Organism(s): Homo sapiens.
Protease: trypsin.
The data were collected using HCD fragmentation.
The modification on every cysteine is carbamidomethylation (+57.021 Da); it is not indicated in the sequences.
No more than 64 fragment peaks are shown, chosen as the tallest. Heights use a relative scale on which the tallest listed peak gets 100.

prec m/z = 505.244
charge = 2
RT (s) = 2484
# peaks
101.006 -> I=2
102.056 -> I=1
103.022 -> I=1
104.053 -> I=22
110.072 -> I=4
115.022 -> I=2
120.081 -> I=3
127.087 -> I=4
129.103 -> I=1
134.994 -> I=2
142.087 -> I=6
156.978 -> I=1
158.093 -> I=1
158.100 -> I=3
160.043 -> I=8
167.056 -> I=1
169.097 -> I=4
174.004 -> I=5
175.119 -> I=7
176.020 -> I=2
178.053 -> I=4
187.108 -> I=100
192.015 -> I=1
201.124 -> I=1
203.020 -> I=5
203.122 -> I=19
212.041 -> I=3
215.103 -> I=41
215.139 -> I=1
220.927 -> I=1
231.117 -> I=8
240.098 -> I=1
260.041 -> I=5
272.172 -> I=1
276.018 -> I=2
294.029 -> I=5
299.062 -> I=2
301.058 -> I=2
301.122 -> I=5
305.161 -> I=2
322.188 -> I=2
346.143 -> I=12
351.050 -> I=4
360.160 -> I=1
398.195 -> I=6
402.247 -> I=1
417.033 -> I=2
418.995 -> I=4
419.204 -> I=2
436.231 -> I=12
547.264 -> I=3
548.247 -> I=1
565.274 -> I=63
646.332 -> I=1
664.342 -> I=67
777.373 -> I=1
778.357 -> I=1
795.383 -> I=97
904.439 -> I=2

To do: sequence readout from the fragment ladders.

The precursor appears at m/z 505.244 with charge 2+; its neutral mass is 1008.473 Da.

y series | from C-terminus | start H2O + H+ (19.018):
y1 175.119: +156.101 = R
y2 322.188: +147.069 = F
y3 436.231: +114.043 = N
y4 565.274: +129.043 = E
y5 664.342: +99.068 = V
y6 795.383: +131.041 = M
Interval from the last y ion to the full peptide (MH+): 214.10 = tentatively D + V, order unknown

Reading the b ions from the N-terminus, with a proton (1.007) as the start:
b2 215.103: +214.096 = tentatively D + V, order unknown
b3 346.143: +131.040 = M

Sequence with mass gaps: [214.096]MVENFR.

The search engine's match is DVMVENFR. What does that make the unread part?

214.096 Da is DV, whose residues add up to 214.095.
Peptide mass: 1008.470 Da (calculated).

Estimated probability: 99%
Ion assignments:
102.056 Imm-E
104.053 Imm-M
120.081 Imm-F
158.093 y1-17
175.119 y1
187.108 a2
203.122 internal VM-28
215.103 b2
231.117 internal VM
305.161 y2-17
322.188 y2
346.143 b3
360.160 internal MVE
398.195 y6(2+)
419.204 y3-17
436.231 y3
547.264 y4-18
548.247 y4-17
565.274 y4
646.332 y5-18
664.342 y5
777.373 y6-18
778.357 y6-17
795.383 y6